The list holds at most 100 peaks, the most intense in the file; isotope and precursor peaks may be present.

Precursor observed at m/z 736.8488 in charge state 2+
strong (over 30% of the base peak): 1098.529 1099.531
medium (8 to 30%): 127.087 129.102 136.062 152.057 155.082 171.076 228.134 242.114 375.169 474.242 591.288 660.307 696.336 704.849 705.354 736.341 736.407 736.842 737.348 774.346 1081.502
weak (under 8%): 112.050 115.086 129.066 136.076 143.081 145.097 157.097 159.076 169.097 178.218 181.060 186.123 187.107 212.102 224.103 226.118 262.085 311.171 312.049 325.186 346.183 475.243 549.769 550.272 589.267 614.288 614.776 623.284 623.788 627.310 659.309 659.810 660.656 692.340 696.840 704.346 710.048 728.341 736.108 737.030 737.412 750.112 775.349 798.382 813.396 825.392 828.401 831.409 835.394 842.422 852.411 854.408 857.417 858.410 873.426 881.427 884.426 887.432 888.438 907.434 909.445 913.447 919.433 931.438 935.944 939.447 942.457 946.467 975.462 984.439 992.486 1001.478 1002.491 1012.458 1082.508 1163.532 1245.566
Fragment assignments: y3 +RNG 346.18, y4 +Q 474.24, y5 +D 589.27, y6 +A 660.31, y7 +N 774.35, y8 +L 887.43, y9 +N 1001.48, y10 +P 1098.53, y10^2 549.77, y11 +M(ox) 1245.57, y11^2 623.28, b2 +LN 228.13, b3 +M(ox) 375.17, b7 813.40, b8 +A 884.43, y9-NH3 984.44, y10-NH3 1081.50, y11-CH4SO^2 591.29, y11-H2O^2 614.29, y11-NH3^2 614.78, b3-CH4SO 311.17, prec-CH4SO^2 704.85, prec-NH3^2 728.34, int(PN) 212.10, int(NM(ox)) 262.09, int(PNL) 325.19, y4 M+1 475.24, y10^2 M+1 550.27, y11^2 M+1 623.79, prec-CH4SO^2 M+1 705.35, y7 M+1 775.35, y8 M+1 888.44, y10-NH3 M+1 1082.51, y10 M+1 1099.53
Top hit: LNM(ox)PNLNADQRNG (prob. 0.99)
Chemical formula: C58H97N21O22S
Calculated monoisotopic mass: 1471.6838 Da
Precursor neutral mass: 1471.683 Da

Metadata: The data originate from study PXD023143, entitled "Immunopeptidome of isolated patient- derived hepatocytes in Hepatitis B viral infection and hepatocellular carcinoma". Source organism: Homo sapiens. Data were acquired on peptides that had not been treated with a protease. Spectra were recorded on Orbitrap Fusion Lumos using HCD fragmentation.